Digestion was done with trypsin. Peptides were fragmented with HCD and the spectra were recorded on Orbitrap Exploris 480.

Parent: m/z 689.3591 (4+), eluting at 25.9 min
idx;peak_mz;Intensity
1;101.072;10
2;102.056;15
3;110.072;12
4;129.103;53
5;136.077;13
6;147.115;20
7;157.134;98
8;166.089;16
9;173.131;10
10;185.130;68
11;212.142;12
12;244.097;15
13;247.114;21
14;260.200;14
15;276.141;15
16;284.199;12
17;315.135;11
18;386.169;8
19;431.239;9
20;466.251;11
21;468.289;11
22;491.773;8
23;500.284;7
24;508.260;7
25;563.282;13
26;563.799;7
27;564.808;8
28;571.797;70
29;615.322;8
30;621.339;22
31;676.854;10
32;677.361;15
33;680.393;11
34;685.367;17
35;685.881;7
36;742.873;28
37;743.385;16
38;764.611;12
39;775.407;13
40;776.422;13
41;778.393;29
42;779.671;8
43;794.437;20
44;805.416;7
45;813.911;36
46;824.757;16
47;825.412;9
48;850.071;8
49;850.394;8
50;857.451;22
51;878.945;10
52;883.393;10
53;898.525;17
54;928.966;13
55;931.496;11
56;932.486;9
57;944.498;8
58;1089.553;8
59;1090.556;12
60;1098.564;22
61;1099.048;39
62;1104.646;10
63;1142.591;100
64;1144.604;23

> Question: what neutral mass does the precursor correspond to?
Subtract 1.00728 from the m/z and multiply the result by 4: 2753.407 Da.

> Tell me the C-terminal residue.
K, lysine.

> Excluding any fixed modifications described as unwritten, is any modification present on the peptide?
Yes, it has oxidation on M4.

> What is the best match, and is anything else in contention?
ALVM(ox)KPLETEAADQVPNHGFAMQLK
Reliability: near certain, 99%

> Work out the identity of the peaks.
y1 +K at 147.12; y2 +L at 260.20; y7 at 794.44; y8 +H at 931.50; y8²⁺ at 466.25; y10 +PN at 1142.59; y10²⁺ at 571.80; y11²⁺ +V at 621.34; y12²⁺ +Q at 685.37; y13²⁺ +D at 742.87; y14²⁺ +A at 778.39; y15²⁺ +A at 813.91; y17²⁺ +TE at 928.97; y20²⁺ +PLE at 1098.56; y21³⁺ +K at 775.41; y23³⁺ +VM(ox) at 857.45; b2 +AL at 185.13; b3 +V at 284.20; b4 +M(ox) at 431.24; b8 at 898.53; b9²⁺ +T at 500.28; b10²⁺ +E at 564.81; y1-H2O at 129.10; y10-NH3²⁺ at 563.28; y12-NH3²⁺ at 676.85; y15-NH3²⁺ at 805.42; y20-H2O²⁺ at 1089.55; b9-NH3²⁺ at 491.77; a2 at 157.13; internal DQ at 244.10; internal VM(ox) at 247.11; internal M(ox)K at 276.14; internal ADQ at 315.14; internal AADQ at 386.17; internal KPLE at 468.29; imm Q at 101.07; imm E at 102.06; imm H at 110.07; y12-NH3²⁺ isotope at 677.36

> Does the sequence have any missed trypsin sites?
None present.

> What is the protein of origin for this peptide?
Pyruvate:ferredoxin oxidoreductase (nifJ, A0A4P6HK05, Solidesulfovibrio carbinolicus), residues 761 to 785.

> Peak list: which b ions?
b2, b3, b4, b8, b9 and b10.